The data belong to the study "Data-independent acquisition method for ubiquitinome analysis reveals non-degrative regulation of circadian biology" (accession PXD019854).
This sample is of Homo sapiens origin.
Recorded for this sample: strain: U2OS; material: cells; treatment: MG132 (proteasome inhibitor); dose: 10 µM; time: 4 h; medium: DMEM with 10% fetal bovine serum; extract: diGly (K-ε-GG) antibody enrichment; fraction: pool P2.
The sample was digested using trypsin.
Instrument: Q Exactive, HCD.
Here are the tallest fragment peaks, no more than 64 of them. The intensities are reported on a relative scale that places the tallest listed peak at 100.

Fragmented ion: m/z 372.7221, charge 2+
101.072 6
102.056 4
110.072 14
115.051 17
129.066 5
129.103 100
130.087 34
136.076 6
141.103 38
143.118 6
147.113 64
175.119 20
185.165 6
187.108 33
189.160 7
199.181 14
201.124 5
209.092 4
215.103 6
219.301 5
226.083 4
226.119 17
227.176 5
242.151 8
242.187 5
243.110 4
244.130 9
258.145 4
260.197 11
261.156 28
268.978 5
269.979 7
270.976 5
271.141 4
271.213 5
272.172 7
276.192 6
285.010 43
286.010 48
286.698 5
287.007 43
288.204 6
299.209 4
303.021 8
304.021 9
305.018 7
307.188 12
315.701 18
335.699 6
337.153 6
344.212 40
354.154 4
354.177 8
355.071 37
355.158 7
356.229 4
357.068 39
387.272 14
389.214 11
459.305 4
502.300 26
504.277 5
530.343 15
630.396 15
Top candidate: GGKQLNK (75%); else another sequence or form (25%)
Observed mass: 743.430 Da
Fragment ions:
101.072	immonium Q
115.051	b2
129.103	y1-H2O
130.087	y1-NH3
147.113	y1
226.119	b3-NH3
244.130	y2-NH3
261.156	y2
307.188	y5-NH3 2+
315.701	y5 2+
335.699	y6-NH3 2+
344.212	y6 2+
354.177	b4-NH3
356.229	y3-H2O
502.300	y4
630.396	y5